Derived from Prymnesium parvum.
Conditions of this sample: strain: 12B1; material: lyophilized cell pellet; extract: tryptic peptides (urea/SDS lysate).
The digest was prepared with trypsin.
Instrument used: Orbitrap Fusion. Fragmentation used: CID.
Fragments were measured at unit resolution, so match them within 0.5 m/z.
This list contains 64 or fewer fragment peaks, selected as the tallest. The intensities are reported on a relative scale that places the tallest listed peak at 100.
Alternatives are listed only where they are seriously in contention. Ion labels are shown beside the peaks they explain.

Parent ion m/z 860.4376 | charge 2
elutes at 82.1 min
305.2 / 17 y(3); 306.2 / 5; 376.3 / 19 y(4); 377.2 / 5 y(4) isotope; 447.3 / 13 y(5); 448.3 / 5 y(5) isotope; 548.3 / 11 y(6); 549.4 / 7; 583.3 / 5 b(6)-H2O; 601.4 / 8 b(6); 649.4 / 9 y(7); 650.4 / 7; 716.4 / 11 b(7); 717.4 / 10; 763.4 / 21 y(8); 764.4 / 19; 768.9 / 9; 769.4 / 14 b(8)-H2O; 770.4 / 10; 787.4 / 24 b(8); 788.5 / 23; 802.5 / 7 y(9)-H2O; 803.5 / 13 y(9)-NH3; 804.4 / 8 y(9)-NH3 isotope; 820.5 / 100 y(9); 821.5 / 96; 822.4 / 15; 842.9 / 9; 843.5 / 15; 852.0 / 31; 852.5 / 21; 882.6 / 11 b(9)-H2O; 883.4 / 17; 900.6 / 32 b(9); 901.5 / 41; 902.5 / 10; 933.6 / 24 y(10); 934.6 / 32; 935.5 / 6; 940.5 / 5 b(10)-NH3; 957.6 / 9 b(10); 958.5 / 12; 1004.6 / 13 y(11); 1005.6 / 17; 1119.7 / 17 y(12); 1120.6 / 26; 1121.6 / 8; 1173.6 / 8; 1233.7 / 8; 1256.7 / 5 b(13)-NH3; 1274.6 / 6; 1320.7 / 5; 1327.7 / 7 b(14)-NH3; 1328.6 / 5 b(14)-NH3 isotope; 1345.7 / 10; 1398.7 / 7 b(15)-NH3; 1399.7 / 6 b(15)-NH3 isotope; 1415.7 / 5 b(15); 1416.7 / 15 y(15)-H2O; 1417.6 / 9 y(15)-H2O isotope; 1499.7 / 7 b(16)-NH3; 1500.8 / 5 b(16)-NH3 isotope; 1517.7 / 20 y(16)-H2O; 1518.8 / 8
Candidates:
1) AITDSLDALGNTTAATGK | 0.99
Mods: none; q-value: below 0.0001; Protein: H(+)-exporting diphosphatase (AB1Y20_003728, A0AB34J831); Species: Prymnesium parvum; Order not shown by the fragments: A1-L6, T16-K18